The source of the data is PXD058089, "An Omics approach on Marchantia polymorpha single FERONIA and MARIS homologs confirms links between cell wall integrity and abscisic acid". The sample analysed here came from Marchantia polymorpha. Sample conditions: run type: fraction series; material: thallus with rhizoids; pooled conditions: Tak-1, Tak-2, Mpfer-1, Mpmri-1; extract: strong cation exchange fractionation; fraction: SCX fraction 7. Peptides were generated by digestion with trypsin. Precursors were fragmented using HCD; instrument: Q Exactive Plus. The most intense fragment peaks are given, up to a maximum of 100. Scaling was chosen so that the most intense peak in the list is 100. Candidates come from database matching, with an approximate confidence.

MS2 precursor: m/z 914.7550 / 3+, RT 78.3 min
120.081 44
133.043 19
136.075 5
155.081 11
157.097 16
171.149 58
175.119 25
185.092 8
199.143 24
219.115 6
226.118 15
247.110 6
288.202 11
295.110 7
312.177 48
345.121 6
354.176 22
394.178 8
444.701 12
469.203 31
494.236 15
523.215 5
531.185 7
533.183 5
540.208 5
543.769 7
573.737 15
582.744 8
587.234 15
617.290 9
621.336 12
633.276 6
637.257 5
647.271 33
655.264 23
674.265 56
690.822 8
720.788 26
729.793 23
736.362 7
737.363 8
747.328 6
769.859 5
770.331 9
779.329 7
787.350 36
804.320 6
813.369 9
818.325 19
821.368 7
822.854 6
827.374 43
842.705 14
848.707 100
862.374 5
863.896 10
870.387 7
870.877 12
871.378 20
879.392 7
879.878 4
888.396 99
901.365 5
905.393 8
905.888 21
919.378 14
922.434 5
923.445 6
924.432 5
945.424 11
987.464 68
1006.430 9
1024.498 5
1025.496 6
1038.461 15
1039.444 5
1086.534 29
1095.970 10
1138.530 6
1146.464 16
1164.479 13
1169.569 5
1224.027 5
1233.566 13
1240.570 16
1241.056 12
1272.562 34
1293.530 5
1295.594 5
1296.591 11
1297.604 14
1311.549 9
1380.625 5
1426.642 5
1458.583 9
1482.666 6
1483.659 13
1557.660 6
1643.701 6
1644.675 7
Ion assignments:
175.119: y1
312.177: y2
587.234: y4
674.265: y5
787.350: y6
394.178: y6++
888.396: y7
444.701: y7++
987.464: y8
494.236: y8++
1086.534: y9
543.769: y9++
1233.566: y10
617.290: y10++
1380.625: y11
690.822: y11++
769.859: y13++
813.369: y14++
863.896: y15++
945.424: y16++
1038.461: y18++
1095.970: y19++
1224.027: y22++
1272.562: y23++
848.707: y23+++
199.143: b2
870.387: y7-H2O
871.378: y7-NH3
1169.569: y10-CH4SO
171.149: a2
155.081: internal-PG
219.115: internal-M[+15.9949]V-CO
226.118: internal-PGA
247.110: internal-M[+15.9949]V
295.110: internal-FM[+15.9949]
354.176: internal-PGAQ
469.203: internal-PGAQD
120.081: Imm-F
133.043: Imm-C(cam)
136.075: Imm-Y
Top candidate: VVPGAQDGEYTSGTFM[+15.9949]VVTLSC[+57.0215]DHR
Estimated confidence: 99%
Precursor mass error: +0.2 ppm
Probably mixed in: SPC[+57.0215]GEGTNTWDGFELR, 2+, precursor 913.40. Ions: b2 185.092, y2 288.202, b3 345.121, b5 531.185, y5 621.336, y6 736.362, y7 922.434, y11 1295.594